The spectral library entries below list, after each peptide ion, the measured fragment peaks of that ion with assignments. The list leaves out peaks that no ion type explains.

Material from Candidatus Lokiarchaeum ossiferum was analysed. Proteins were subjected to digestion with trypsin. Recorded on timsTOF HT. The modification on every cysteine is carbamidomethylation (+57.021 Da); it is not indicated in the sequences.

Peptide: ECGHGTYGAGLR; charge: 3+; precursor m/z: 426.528
  (271.092;15) = b5^2
  (345.221;23) = y3
  (416.260;38) = y4
  (457.733;11) = y9-NH3^2
  (467.177;10) = b9^2
  (473.281;100) = y5
  (624.221;21) = b6-H2O
  (636.345;10) = y6
  (642.225;10) = b6
  (776.404;14) = y8-H2O
  (787.287;10) = b7-H2O
  (794.422;17) = y8
  (931.480;9) = y9
Confidence in the match: 99%

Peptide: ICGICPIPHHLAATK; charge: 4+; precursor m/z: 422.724
  (319.196;27) = y3
  (331.142;79) = b3
  (372.175;95) = PHH internal
  (390.230;32) = y4
  (437.748;100) = y8^2
  (444.224;58) = b4
  (491.175;44) = CGIC internal
  (503.320;30) = y5
  (556.299;26) = PHHLA internal
  (604.256;26) = b5
  (627.335;58) = PHHLAA internal
  (640.376;48) = y6
  (777.438;77) = y7
  (874.486;33) = y8
Confidence in the match: 99%